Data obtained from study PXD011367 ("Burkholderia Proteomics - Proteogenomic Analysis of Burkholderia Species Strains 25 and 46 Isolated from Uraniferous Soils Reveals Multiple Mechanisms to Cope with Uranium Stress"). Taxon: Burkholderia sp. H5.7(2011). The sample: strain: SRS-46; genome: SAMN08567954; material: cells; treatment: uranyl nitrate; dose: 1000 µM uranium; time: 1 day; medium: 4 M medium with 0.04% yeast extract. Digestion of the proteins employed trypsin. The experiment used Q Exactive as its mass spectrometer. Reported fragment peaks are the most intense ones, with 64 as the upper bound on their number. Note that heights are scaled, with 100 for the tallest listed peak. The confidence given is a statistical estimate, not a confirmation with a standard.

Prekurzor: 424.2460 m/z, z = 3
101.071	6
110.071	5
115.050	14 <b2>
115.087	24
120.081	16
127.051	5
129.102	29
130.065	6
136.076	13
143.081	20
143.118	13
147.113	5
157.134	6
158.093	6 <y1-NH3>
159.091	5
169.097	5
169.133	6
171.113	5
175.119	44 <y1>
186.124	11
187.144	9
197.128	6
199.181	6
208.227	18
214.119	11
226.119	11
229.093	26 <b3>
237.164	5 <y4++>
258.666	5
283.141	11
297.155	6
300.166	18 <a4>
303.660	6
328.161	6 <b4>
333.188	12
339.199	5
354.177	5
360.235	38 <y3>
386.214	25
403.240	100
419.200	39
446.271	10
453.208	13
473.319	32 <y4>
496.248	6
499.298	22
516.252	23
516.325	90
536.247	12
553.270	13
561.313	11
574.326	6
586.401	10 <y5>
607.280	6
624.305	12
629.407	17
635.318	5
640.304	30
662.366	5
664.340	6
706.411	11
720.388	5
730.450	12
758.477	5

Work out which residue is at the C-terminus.
R (arginine).

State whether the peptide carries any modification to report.
No, there is none to report.

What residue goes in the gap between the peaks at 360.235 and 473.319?
Here the gap is 113.084, a match for leucine or isoleucine (L/I) with its residue mass of 113.084.

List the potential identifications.
GGNVNAATLIGKR, near certain, 99%

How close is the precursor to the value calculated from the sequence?
Theoretical m/z 424.2457; mass error +0.7 ppm.

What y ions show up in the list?
y1, y3, y4 and y5.

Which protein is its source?
Large ribosomal subunit protein uL18 (rplR, A0A081V0X0, Burkholderia cepacia), residues 69 to 81.

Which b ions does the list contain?
b2, b3 and b4.